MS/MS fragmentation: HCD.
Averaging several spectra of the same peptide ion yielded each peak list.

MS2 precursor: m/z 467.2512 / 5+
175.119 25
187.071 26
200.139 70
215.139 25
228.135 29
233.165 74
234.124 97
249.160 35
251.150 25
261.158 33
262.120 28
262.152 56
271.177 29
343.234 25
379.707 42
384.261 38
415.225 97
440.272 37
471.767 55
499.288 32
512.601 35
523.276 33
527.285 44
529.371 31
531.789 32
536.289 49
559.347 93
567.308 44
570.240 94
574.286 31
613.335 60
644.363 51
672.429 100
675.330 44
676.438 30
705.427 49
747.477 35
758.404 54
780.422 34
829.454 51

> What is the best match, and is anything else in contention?
KAAIDNAIHQAQELANGFHRK (99%)

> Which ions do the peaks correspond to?
200.14 is b2 | 251.15 is internal IH | 271.18 is b3 | 379.71 is y6(2+) | 384.26 is b4 | 415.23 is y7(2+) | 440.27 is y3 | 471.77 is y8(2+) | 499.29 is b5 | 512.60 is y13(3+) | 523.28 is b10-17(2+) | 527.29 is y9-18(2+) | 531.79 is b10(2+) | 536.29 is y9(2+) | 567.31 is b11(2+) | 613.34 is b6 | 644.36 is y5 | 758.40 is y6 | 780.42 is b8-17